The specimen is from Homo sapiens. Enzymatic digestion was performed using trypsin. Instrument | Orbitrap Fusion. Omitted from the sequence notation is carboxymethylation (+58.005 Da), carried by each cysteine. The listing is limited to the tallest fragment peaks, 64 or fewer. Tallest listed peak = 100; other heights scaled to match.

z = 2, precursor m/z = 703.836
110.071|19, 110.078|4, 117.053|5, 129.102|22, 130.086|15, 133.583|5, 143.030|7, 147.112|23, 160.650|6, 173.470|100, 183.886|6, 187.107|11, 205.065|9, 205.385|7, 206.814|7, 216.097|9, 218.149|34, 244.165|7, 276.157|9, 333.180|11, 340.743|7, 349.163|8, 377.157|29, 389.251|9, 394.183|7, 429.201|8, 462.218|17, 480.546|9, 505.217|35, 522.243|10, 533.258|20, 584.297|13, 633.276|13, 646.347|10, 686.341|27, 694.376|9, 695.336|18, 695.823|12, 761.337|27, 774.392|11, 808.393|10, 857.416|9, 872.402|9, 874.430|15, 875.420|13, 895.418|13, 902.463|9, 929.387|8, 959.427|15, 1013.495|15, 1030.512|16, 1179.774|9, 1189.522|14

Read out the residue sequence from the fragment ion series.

The precursor appears at m/z 703.836 with charge 2+; its neutral mass is 1405.657 Da.

The y ladder begins at 19.018 (water plus a proton) and is read from the C-terminus:
y1 147.112: +128.094 = K
y2 218.149: +71.037 = A
y3 333.180: +115.031 = D
y4 462.218: +129.038 = E
y5 533.258: +71.040 = A
y6 646.347: +113.089 = L/I
y7 774.392: +128.045 = Q
y8 902.463: +128.071 = Q
y9 1030.512: +128.049 = Q
From the last y ion to the whole peptide (MH+): 376.15 = a gap, left open

b-ion series, N-terminus onward, starting at 1.007 (a proton):
b 377.157: +376.150 = a gap, left open
b 505.217: +128.060 = Q
b 633.276: +128.059 = Q
b 761.337: +128.061 = Q
b 874.430: +113.093 = L/I
b 1189.522: +315.092 = a gap, left open
End of the b ladder to MH+ - H2O: 199.13 = a mass that would fit A + K

Combined: {376.150}QQQLAEDAK. These steps give only the mass of each gap. Mass does not tell L from I, so L stands for either.

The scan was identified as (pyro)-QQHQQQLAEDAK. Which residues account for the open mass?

(pyro)-QQH weighs 376.150, for the gap of 376.150.
Peptide mass: 1405.659 Da (calculated).

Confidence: 99%
Assigned peaks: y1 at 147.11 | y2 at 218.15 | y3 at 333.18 | y4 at 462.22 | y5 at 533.26 | y6 at 646.35 | y7 at 774.39 | y8 at 902.46 | y9 at 1030.51 | y10²⁺ at 584.30 | b3 at 377.16 | b4 at 505.22 | b5 at 633.28 | b6 at 761.34 | b7 at 874.43 | b10 at 1189.52 | y1-H2O at 129.10 | y1-NH3 at 130.09 | y9-NH3 at 1013.50 | b7-NH3²⁺ at 429.20 | a3 at 349.16 | prec-NH3²⁺ at 695.34 | int QHQ at 394.18 | int QHQQ at 522.24 | immonium H at 110.07